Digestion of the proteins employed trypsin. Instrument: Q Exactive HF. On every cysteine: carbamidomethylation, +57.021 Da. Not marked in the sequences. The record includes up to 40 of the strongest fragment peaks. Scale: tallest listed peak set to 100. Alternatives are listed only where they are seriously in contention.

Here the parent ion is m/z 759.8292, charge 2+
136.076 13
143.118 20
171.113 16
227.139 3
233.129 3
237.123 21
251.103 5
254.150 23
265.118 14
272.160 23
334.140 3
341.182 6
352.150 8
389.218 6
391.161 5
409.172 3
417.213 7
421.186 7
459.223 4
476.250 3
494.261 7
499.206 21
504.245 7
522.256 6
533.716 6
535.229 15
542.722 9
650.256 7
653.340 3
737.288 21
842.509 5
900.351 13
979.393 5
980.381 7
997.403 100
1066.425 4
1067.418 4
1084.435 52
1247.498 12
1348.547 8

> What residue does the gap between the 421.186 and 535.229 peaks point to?
Peak-to-peak difference 114.043; matches asparagine (N), residue mass 114.043.

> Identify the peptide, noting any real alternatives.
GITYSPYSDNGGCK
ID confidence: 99%

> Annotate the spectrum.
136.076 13 imm. Y
143.118 20 a2
171.113 16 b2
227.139 3 n/a
233.129 3 n/a
237.123 21 TY-28 internal
251.103 5 YS internal
254.150 23 b3-18
265.118 14 TY internal
272.160 23 b3
334.140 3 TYS-18 internal
341.182 6 n/a
352.150 8 TYS internal
389.218 6 n/a
391.161 5 n/a
409.172 3 n/a
417.213 7 b4-18
421.186 7 y4
459.223 4 n/a
476.250 3 n/a
494.261 7 a5
499.206 21 y9^2+
504.245 7 b5-18
522.256 6 b5
533.716 6 y10-18^2+
535.229 15 y5
542.722 9 y10^2+
650.256 7 y6
653.340 3 n/a
737.288 21 y7
842.509 5 n/a
900.351 13 y8
979.393 5 y9-18
980.381 7 y9-17
997.403 100 y9
1066.425 4 y10-18
1067.418 4 y10-17
1084.435 52 y10
1247.498 12 y11
1348.547 8 y12